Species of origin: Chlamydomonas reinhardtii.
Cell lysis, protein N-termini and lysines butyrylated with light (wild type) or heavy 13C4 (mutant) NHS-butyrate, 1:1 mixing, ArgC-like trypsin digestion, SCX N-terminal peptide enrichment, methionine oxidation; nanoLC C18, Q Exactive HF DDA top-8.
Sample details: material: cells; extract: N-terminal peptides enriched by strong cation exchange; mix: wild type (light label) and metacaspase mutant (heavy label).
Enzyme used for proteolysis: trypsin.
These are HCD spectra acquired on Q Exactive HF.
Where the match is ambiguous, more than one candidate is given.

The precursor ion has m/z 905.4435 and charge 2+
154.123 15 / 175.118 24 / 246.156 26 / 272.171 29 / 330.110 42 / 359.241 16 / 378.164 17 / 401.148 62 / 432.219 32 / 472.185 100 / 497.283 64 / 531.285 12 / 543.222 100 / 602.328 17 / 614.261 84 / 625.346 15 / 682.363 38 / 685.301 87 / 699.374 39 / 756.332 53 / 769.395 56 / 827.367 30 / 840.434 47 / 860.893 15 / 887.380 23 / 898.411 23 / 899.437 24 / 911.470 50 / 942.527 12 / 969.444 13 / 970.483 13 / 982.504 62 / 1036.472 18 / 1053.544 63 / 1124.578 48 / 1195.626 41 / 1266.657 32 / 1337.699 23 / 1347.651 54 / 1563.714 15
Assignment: QAMAAAAAAAAAASGGAPQPR
Est. probability: 0.90
Modifications: none | Calculated monoisotopic mass: 1808.8952 Da | Backbone bonds with an ion: 14 of 20 | Protein: SBP-type domain-containing protein (CHLRE_07g325738v5, A0A2K3DJE7) | Residues: 681-701 | Protein's organism: Chlamydomonas reinhardtii | Order not shown by the fragments: Q1-A5, G16-A17, P18-Q19
Interpreted peaks: 497.283: y4 | 1053.544: y12 | 982.504: y11 | 769.395: y8 | 911.470: y10 | 1124.578: y13 | 840.434: y9 | 1195.626: y14 | 682.363: y7 | 1266.657: y15 | 272.171: y2 | 175.118: y1 | 899.437: b11 | 1337.699: y16 | 625.346: y6 | 970.483: b12